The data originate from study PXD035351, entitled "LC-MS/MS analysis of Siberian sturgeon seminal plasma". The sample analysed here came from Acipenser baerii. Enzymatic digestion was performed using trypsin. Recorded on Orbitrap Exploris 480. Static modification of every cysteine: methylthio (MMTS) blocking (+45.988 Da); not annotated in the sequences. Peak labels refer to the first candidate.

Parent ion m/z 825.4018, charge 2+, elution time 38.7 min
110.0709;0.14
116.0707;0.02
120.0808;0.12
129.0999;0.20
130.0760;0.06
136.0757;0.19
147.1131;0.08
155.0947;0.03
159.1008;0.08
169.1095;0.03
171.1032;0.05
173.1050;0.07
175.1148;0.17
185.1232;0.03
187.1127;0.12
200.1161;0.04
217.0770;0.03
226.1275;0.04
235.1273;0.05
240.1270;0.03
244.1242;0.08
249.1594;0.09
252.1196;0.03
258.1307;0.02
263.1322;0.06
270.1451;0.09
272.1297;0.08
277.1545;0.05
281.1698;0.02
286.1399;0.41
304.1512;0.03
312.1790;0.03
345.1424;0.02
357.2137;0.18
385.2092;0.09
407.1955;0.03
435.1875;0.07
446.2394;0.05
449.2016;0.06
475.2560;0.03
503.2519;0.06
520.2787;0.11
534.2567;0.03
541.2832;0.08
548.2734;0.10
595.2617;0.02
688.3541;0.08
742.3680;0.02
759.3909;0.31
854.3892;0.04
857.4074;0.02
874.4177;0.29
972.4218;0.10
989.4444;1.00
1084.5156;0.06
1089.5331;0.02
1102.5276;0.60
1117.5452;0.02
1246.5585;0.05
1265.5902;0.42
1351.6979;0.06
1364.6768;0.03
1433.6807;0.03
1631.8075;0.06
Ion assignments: y2 at 312.18; y5 at 541.28; y6 at 688.35; y7 at 759.39; y8 at 874.42; y9 at 989.44; y10 at 1102.53; y11 at 1265.59; b3 at 286.14; b4 at 385.21; b5 at 548.27; y7-NH3 at 742.37; y9-NH3 at 972.42; y10-H2O at 1084.52; a4 at 357.21; a5 at 520.28; internal-YI-CO at 249.16; internal-YI at 277.15; internal-GDVY at 435.19; immonium H at 110.07; immonium F at 120.08; immonium Y at 136.08
Candidates, best first:
1. LGDVYIN[+0.9840]DAFGTAHR: 99%
Theoretical neutral mass: 1648.7845 Da | Precursor mass error: +2.7 ppm | Share of listed intensity explained: 68% | Backbone bonds with an ion: 9 of 14 | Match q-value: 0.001 | Residues whose order the peaks leave open: L1-D3, G11-A13, H14-R15